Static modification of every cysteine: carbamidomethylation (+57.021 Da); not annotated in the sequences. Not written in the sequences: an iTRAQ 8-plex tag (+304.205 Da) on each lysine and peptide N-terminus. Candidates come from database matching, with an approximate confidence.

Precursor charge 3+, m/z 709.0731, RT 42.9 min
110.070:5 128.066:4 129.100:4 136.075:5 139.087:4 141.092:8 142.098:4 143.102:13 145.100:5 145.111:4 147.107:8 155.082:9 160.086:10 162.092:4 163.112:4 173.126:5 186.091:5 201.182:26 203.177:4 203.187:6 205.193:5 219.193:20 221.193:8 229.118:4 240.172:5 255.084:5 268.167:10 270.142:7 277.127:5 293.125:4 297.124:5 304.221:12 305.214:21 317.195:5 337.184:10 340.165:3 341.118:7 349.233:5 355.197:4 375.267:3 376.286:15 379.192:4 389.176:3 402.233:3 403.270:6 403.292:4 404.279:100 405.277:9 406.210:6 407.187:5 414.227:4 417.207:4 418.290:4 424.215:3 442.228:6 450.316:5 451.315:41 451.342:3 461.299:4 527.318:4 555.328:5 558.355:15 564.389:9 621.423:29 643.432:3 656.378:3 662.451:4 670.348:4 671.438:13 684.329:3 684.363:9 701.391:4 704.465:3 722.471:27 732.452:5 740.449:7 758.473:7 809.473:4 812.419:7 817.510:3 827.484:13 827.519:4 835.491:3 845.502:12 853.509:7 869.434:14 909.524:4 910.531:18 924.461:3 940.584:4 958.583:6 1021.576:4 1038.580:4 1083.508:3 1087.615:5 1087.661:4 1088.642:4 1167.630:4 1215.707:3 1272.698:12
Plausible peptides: {"VPGISSIEQGMTGLK": 0.99}
Modifications: only the fixed ones; Chemical formula: C79[13C]14H161N23[15N]2O28S; Calculated mass: 2124.2074 Da; Precursor mass error: -4.7 ppm; Protein match: YTH domain-containing family protein 3 (Ythdf3, Q8BYK6); Precursor neutral mass: 2124.197 Da
Annotated peaks:
155.08 → PG internal
268.17 → PGI internal
305.21 → intact tag
355.20 → PGIS internal
376.29 → a1
404.28 → b1
442.23 → PGISS internal
451.32 → y1
558.36 → b3
621.42 → y3
671.44 → b4
704.47 → y4-H2O
722.47 → y4
758.47 → b5
817.51 → a6
827.48 → b6-H2O
835.49 → y5-H2O
845.50 → b6
853.51 → y5
910.53 → y6
940.58 → b7-H2O
958.58 → b7
1038.58 → y7
1087.62 → b8
1167.63 → y8
1272.70 → b10

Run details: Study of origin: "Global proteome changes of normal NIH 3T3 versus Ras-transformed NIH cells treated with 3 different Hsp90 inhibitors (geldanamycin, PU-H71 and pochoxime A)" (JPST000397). Organism: Mus musculus. An isogenic pair of normal and Ras-transformed NIH-3T3 mouse fibroblasts was used to test how three chemically different Hsp90 inhibitors (geldanamycin, PU-H71, pochoxime A) change the proteome, and whether transformed cells are more sensitive. Cells were treated at IC25 doses or with DMSO for 24 h, and the eight conditions were multiplexed with iTRAQ 8-plex in three biological experiments, each fractionated before LC-MS/MS. Recorded for this sample: material: cultured fibroblast cells; time: 24 h treatment; medium: DMEM with 10% fetal bovine serum; mixed in run: normal NIH-3T3 and Ras-transformed NIH-3T3 cells treated with vehicle (DMSO), geldanamycin, PU-H71 or pochoxime A. The proteins underwent trypsin digestion. Note that the instrument was TripleTOF 5600.